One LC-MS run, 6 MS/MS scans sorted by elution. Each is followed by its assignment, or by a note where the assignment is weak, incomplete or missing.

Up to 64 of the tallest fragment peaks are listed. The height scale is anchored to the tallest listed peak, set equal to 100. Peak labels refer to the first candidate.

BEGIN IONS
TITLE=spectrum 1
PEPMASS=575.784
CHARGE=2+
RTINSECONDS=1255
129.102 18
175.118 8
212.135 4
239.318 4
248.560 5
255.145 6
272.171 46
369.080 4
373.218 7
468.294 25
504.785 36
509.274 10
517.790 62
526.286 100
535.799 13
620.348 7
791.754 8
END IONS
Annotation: 175.118 y1+ | 272.171 y2+ | 468.294 y4+ | 255.145 y2-NH3+
Peptide call: KGTQTS(+79.97)PVPR (0.60); alternatively KGT(+79.97)QTSPVPR (0.20); alternatively KGTQT(+79.97)SPVPR (0.10)
The site of the modification is ambiguous.

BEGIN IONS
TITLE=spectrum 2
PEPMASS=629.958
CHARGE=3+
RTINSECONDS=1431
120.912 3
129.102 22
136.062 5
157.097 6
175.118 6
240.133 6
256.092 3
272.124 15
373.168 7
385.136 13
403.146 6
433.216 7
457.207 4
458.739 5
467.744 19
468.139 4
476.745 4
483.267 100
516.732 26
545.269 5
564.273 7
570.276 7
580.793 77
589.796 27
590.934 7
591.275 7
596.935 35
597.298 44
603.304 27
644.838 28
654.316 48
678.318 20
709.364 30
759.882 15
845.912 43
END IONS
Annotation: 175.118 y1+ | 483.267 y4+ | 516.732 y8++ | 596.935 y15+++ | 157.097 b2+ | 272.124 b3+ | 373.168 b4+ | 467.744 y8-H3PO4++ | 580.793 y10-H3PO4++ | 644.838 y11-H3PO4++ | 759.882 y13-H3PO4++ | 845.912 y15-H3PO4++ | 654.316 b12-H3PO4++ | 129.102 a2+ | 597.298 parent-H3PO4+++ | 403.146 internal-GDTE
Peptide call: VGDTEKPEPERS(+79.97)PPNR (0.99)

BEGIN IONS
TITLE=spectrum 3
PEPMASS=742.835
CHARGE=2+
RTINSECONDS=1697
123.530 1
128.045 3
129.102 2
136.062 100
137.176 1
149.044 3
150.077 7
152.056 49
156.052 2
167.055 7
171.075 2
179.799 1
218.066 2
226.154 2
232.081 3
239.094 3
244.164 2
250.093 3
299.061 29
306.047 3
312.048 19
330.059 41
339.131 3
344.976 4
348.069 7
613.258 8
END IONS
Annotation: 244.164 y2+ | 613.258 y5+ | 129.102 y1-H2O+ | 226.154 y2-H2O+
Peptide call: EGSTQQLQTTS(+79.97)PK (0.45); alternatively EGSTQQLQTT(+79.97)SPK (0.05); alternatively EGSTQQLQT(+79.97)TSPK (0.05)
The site of the modification is ambiguous.

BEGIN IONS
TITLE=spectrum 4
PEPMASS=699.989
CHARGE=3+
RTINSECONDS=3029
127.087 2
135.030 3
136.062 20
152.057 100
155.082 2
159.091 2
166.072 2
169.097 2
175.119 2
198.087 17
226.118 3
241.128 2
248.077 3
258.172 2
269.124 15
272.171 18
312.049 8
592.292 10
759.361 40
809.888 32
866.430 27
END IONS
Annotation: 175.119 y1+ | 272.171 y2+ | 809.888 y15++ | 269.124 b5++ | 226.118 internal-PAG
Peptide call: ALS(+79.97)KGLQHEPAGVS(+79.97)GSFPR (0.25); alternatively ALS(+79.97)KGLQHEPAGVSGS(+79.97)FPR (0.20); alternatively ALSKGLQHEPAGVS(+79.97)GS(+79.97)FPR (0.15)
The site of the modification is ambiguous.

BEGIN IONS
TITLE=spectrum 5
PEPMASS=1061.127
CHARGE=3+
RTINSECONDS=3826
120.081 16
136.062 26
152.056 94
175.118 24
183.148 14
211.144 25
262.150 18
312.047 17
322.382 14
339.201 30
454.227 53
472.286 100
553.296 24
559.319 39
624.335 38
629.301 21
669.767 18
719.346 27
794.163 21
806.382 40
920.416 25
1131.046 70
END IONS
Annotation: 175.118 y1+ | 262.150 y2+ | 472.286 y4+ | 559.319 y5+ | 719.346 y6+ | 806.382 y7+ | 920.416 y8+ | 339.201 internal-PIQ | 454.227 internal-PIQD | 553.296 internal-PIQDV | 624.335 internal-PIQDVA | 120.081 imm(F)
Peptide call: EIPIQDVAIQDFTC(+57.02)DDGNDDNSC(+57.02)SPLSR (0.90)

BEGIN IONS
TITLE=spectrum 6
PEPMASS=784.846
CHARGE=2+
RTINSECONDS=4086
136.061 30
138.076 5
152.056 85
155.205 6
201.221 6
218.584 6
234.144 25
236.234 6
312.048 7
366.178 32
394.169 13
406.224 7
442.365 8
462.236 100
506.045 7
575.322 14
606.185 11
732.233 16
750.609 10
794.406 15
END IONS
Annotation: 234.144 y2+ | 462.236 y4+ | 575.322 y5+ | 606.185 b5+ | 394.169 b4-H3PO4+ | 732.233 b7-H2O+
Peptide call: (-17.03)-QNS(+79.97)VNSGMLLPMSK (0.55); alternatively (-17.03)-QNSVNS(+79.97)GMLLPMSK (0.35)
The site of the modification is ambiguous.

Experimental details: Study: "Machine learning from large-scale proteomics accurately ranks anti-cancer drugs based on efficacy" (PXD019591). Sample organism: Homo sapiens. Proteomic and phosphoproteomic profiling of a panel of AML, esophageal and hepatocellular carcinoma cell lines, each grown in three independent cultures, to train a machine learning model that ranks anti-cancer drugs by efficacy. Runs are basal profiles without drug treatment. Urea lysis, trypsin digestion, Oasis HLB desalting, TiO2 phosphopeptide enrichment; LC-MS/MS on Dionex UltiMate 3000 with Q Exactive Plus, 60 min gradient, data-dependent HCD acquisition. The proteins were cleaved with trypsin. Source instrument: Q Exactive Plus.